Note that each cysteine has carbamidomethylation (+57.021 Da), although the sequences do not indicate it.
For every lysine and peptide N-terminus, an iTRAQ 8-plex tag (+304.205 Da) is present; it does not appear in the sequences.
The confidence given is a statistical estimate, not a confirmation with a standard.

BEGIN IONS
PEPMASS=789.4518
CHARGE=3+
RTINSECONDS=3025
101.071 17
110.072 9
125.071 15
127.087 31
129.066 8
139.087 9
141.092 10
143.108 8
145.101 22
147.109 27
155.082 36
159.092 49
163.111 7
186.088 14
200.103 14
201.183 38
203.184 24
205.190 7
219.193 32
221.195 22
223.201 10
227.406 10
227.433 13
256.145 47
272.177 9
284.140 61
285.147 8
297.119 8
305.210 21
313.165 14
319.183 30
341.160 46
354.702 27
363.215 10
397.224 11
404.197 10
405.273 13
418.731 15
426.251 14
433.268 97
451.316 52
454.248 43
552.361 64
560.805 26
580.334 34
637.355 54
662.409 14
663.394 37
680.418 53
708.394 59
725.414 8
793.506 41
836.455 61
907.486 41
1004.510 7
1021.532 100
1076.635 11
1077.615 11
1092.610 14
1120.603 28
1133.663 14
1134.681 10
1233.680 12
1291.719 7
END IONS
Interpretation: QFGAQANVIGPWIQTK
Assignment confidence: firm
Molecular formula: C95[13C]14H172N28[15N]2O28
Calculated mass: 2365.3368 Da
Error: -1.4 ppm
Cleavages seen: 14 of 15
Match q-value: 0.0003
Neutral mass: 2365.334 Da
Annotation: 1021.532 -> b7, 433.268 -> b1, 552.361 -> y2, 836.455 -> b5, 284.140 -> int PW, 708.394 -> b4, 637.355 -> b3, 680.418 -> y3, 451.316 -> y1, 159.092 -> imm. W, 256.145 -> int PW-CO, 341.160 -> int GPW, 907.486 -> b6, 793.506 -> y4, 663.394 -> y3-NH3, 155.082 -> int GP, 580.334 -> b2, 127.087 -> int GP-CO, 1120.603 -> b8, 305.210 -> intact tag, 101.071 -> imm. Q, 1092.610 -> a8, 1133.663 -> y7, 200.103 -> int AQ, 186.088 -> int AN, 662.409 -> y3-H2O, 405.273 -> a1, 1233.680 -> b9, 397.224 -> int PWI, 1076.635 -> y6, 129.066 -> int GA, 1004.510 -> b7-NH3

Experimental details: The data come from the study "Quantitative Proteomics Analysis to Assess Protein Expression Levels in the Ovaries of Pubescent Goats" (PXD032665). Source species: Capra hircus. Conditions of this sample: strain: Anhui white goat; material: ovary; itraq mix: prepubertal and pubertal ovaries. The digestion used trypsin. Note that the instrument was Q Exactive HF.